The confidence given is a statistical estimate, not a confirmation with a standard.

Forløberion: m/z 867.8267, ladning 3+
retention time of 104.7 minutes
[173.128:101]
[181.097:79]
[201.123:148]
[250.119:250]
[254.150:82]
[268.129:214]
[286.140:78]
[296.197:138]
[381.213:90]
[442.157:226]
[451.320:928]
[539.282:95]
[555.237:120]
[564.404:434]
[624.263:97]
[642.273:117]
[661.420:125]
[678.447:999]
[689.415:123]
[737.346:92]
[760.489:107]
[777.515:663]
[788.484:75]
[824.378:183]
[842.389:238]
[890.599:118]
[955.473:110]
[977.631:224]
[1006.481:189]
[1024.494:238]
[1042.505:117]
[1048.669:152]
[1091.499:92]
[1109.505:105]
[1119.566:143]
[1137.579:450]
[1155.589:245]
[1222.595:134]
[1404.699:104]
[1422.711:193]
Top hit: LSIPDNDLSSLPTSIASLVNLK(+304.21) 0.95
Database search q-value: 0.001
Ions assigned:
- 173.13: a2
- 201.12: b2
- 268.13: internal-PTS-H2O
- 286.14: internal-PTS
- 296.20: b3-H2O
- 442.16: internal-PDND
- 451.32: y1
- 555.24: internal-PDNDL
- 564.40: y2
- 642.27: internal-PDNDLS
- 661.42: y3-NH3
- 678.45: y3
- 737.35: b7-H2O
- 760.49: y4-NH3
- 777.52: y4
- 890.60: y5
- 955.47: b9
- 977.63: y6
- 1024.49: b10-H2O
- 1042.51: b10
- 1048.67: y7
- 1137.58: b11-H2O
- 1155.59: b11
- 1422.71: b14-H2O

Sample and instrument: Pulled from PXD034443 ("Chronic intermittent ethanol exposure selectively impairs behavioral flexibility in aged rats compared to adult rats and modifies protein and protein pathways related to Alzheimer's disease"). Sample species: Rattus norvegicus. Experimental condition: material: hippocampus; time: young adult (8 weeks old at start); tmt mix: ethanol gavage and water gavage rats; fraction: 12. The digest was prepared with trypsin. Run on Q Exactive HF.